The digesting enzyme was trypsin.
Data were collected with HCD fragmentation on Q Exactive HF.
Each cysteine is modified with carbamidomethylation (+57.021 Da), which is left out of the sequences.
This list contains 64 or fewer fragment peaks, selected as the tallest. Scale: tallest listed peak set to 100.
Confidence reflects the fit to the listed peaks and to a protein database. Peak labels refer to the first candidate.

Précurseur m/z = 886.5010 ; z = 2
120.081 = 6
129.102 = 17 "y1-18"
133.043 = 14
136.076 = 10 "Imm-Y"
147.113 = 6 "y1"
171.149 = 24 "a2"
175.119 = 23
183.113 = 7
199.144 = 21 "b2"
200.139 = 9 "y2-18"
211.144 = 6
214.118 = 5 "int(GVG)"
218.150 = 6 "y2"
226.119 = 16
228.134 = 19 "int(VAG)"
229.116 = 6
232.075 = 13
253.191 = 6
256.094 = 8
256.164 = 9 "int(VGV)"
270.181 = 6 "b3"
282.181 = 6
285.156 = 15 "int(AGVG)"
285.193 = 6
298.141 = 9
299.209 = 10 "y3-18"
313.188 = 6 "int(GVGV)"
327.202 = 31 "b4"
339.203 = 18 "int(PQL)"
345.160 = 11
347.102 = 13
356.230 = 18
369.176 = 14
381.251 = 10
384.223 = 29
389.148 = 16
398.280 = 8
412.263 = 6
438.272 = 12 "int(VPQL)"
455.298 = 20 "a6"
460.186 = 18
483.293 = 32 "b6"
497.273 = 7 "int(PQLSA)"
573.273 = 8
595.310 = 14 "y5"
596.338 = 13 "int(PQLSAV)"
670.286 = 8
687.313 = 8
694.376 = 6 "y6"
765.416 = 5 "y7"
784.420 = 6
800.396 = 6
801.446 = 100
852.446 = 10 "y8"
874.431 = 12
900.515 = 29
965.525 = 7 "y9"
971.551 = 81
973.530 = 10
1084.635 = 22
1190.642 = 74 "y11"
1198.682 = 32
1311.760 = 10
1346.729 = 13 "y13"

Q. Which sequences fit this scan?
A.
#1 VVAGVGVPQLSAVYDVAK - secure
Probably mixed in: LDCALNIAVPSSELIR/2 at m/z 885.97, with y1 (175.12); b2 (229.12); b3 (389.15); b4 (460.19); b5 (573.27); b6 (687.31); b7 (800.40); y7 (801.45); y8 (900.52); y9 (971.55); y10 (1084.64); y11 (1198.68); y12 (1311.76)